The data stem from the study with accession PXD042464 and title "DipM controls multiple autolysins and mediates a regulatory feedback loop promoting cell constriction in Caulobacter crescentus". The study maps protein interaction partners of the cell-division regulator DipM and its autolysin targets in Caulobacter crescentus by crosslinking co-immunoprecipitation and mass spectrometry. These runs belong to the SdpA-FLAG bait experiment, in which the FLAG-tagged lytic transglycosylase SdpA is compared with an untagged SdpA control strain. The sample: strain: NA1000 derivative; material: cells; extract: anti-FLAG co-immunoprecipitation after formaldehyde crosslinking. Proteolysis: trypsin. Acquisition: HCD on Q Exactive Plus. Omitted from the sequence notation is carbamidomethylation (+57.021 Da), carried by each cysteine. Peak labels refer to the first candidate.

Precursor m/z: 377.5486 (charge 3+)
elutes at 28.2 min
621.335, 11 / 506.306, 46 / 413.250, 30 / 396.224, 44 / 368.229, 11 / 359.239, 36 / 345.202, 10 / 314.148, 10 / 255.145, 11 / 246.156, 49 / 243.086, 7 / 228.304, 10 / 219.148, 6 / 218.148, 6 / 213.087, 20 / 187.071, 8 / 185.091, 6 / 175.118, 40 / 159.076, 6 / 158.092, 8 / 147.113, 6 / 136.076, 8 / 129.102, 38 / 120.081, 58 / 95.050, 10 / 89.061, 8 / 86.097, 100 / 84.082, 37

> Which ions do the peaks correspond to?
84.08	immonium K-NH3
86.10	immonium L/I
120.08	immonium F
158.09	y1-NH3
175.12	y1
185.09	int(PD-CO)
213.09	int(PD)
246.16	y2
359.24	y3
396.22	b4-NH3
413.25	b4
506.31	y4
621.34	y5

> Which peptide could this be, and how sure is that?
- KLGNPDFLAR [0.99]

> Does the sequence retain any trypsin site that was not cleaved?
Yes, 1: after K1.

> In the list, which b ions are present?
b4.